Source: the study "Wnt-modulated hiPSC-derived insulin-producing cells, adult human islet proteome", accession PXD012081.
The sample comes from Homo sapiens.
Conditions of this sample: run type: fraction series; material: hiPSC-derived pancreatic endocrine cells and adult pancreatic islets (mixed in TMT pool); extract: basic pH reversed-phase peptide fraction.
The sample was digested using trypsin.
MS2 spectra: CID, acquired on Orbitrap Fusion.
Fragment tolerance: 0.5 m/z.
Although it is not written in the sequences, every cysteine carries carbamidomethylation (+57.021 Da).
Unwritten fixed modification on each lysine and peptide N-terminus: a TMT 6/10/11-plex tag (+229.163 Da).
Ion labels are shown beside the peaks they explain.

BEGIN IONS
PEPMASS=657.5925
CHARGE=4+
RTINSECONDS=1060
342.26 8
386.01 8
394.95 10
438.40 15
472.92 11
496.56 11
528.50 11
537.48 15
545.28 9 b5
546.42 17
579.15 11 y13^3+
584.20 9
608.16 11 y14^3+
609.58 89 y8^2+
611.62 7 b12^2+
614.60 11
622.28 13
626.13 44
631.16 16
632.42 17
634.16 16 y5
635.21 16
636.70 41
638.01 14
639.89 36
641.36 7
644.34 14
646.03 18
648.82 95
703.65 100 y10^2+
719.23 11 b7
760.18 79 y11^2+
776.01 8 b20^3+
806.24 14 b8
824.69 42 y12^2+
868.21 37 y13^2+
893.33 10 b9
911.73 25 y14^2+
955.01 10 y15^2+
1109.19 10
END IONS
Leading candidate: GGGGSSSSSSELSTPEKPPHQR
Reliability: high, 99%
Modifications: only the fixed ones
Theoretical neutral mass: 2626.3353 Da
Cleavages seen: 10 of 21
From protein: Hamartin (TSC1, Q92574)
Position in protein: 1034-1055
Organism: Homo sapiens
Precursor neutral mass: 2626.341 Da